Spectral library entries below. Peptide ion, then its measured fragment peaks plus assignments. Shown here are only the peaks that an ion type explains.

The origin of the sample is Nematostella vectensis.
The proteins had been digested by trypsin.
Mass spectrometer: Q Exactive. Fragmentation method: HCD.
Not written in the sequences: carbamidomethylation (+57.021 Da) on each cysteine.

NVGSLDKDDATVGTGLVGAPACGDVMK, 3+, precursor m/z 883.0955
(186.1243 339) "a2+"
(214.1184 240) "b2+"
(240.1349 39) "APA internal"
(329.1820 36) "ATVG internal"
(439.1966 76) "y8++"
(453.2451 35) "b5-H2O+"
(501.1738 133) "PACGD internal"
(549.2695 45) "y5+"
(549.7563 56) "b11-H2O++"
(558.7579 51) "b11++"
(599.2913 63) "b12-H2O++"
(627.8007 53) "b13-H2O++"
(636.8065 69) "b13++"
(678.3303 56) "b14-H2O++"
(706.8384 289) "b15-H2O++"
(707.3292 75) "b15-NH3++"
(709.3004 79) "y6+"
(716.8470 45) "y15++"
(763.3677 138) "b16-H2O++"
(772.3819 46) "b16++"
(780.3411 68) "y7+"
(877.3902 910) "y8+"
(948.4304 214) "y9+"
(1005.4481 999) "y10+"
(1015.4699 61) "b10+"
(1098.5077 125) "b11-H2O+"
(1104.5155 341) "y11+"
(1116.5072 146) "b11+"
(1215.5802 175) "b12+"
Confidence in the match: almost certain, 99%

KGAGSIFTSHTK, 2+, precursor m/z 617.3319
(86.0970 31) "imm L/I"
(101.1076 115) "a1+"
(110.0716 337) "imm H"
(129.1024 999) "y1-H2O+"
(130.0861 86) "y1-NH3+"
(147.1128 185) "y1+"
(169.0978 72) "b2-NH3+"
(186.1234 77) "b2+"
(201.1235 88) "SI internal"
(230.1504 104) "y2-H2O+"
(239.1123 26) "HT internal"
(240.1348 34) "b3-NH3+"
(248.1603 542) "y2+"
(257.1598 34) "b3+"
(314.1818 37) "b4+"
(385.2188 70) "y3+"
(401.2143 26) "b5+"
(472.2510 40) "y4+"
(484.7501 86) "b10-H2O++"
(486.3027 27) "a6+"
(493.7556 154) "b10++"
(514.3013 85) "b6+"
(535.2768 68) "b11-H2O++"
(535.7723 76) "b11-NH3++"
(544.2802 329) "b11++"
(553.2873 192) "y11++"
(573.3026 108) "y5+"
(608.3277 772) "prec-H2O++"
(702.3567 30) "y6-H2O+"
(720.3586 126) "y6+"
(831.4288 69) "b9-H2O+"
(833.4528 40) "y7+"
(849.4408 94) "b9+"
(920.4733 37) "y8+"
(968.4861 28) "b10-H2O+"
(977.5016 117) "y9+"
(986.4987 148) "b10+"
(1048.5416 109) "y10+"
(1087.5612 120) "b11+"
(1105.5647 330) "y11+"
Confidence in the match: almost certain, 99%